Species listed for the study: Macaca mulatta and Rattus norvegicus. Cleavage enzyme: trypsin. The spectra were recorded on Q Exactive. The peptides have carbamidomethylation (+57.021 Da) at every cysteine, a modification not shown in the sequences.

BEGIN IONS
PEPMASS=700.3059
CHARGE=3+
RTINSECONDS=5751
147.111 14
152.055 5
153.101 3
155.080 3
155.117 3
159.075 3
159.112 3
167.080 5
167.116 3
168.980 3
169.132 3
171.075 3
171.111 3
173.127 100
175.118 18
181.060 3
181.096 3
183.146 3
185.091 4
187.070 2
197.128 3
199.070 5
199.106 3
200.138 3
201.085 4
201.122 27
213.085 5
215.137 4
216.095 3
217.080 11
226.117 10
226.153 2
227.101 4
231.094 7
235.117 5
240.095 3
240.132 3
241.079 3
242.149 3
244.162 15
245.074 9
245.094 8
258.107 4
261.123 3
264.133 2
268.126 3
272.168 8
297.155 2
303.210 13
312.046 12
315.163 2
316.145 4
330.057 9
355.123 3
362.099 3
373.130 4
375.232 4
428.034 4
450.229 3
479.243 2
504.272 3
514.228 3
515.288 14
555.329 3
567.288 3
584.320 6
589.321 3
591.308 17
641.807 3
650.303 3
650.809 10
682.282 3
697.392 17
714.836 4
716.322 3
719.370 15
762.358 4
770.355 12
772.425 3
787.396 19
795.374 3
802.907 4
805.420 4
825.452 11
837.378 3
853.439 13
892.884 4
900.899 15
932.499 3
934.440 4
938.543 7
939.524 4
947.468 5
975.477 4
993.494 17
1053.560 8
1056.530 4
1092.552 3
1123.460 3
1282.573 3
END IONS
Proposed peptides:
1. TVDEQEDMDLQIS[+79.9663]PDRK, probability 0.99
PTMs: phosphorylation on S13 | Calculated monoisotopic mass: 2097.8926 Da | Precursor mass error: +1.6 ppm | Share of listed intensity explained: 38% | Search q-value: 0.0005
Identified fragments: y1 (147.111) | a2 (173.127) | b2 (201.122) | y2 (303.210) | b3 (316.145) | internal DEQ-H2O (355.123) | internal DMD (362.099) | internal DEQ (373.130) | y4 (515.288) | y5-H3PO4 (584.320) | y11-H3PO4^2+ (650.303) | y5 (682.282) | y6-H3PO4 (697.392) | y12-H3PO4^2+ (714.836) | y6 (795.374) | y7-H3PO4 (825.452) | y15-H3PO4^2+ (900.899) | y8-H3PO4 (938.543) | y9-H3PO4 (1053.560) | y10 (1282.573)